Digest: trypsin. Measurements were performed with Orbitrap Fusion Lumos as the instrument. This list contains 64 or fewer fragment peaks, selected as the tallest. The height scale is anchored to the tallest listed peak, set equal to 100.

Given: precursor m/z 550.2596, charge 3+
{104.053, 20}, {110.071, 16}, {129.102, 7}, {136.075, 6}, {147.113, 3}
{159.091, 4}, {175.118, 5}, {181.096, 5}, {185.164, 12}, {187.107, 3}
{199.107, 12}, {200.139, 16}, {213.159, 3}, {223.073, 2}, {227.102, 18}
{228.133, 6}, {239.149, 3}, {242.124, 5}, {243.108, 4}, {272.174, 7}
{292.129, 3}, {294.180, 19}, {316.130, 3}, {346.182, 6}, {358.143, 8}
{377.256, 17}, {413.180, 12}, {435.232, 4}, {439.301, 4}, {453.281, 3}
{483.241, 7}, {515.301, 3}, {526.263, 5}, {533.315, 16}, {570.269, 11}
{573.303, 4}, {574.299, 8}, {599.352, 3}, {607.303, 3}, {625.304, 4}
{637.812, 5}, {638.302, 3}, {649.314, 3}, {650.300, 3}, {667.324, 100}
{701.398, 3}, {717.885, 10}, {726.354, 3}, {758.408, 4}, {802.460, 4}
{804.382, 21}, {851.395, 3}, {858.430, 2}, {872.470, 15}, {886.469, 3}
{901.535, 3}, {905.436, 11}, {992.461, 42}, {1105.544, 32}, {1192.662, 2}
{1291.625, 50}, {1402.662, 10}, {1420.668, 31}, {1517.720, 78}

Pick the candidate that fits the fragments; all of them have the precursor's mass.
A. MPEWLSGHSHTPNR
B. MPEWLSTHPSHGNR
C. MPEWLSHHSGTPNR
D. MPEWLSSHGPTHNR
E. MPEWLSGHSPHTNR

Candidate B. Counting the matched b and y ions gives 8 for A, 14 for B, 8 for C, 8 for D and 8 for E.

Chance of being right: 99%
Peak labels:
ion	m/z
immonium M	104.053
immonium H	110.071
immonium W	159.091
y1	175.118
PE-CO internal	199.107
PE internal	227.102
y4(2+)	242.124
EW internal	316.130
y3	346.182
b3	358.143
PEW internal	413.180
y4	483.241
PEWL internal	526.263
y5	570.269
y6-H2O	649.314
y6-NH3	650.300
y6	667.324
y7	804.382
y8	905.436
y9	992.461
y10	1105.544
y11	1291.625
y12-H2O	1402.662
y12	1420.668
y13	1517.720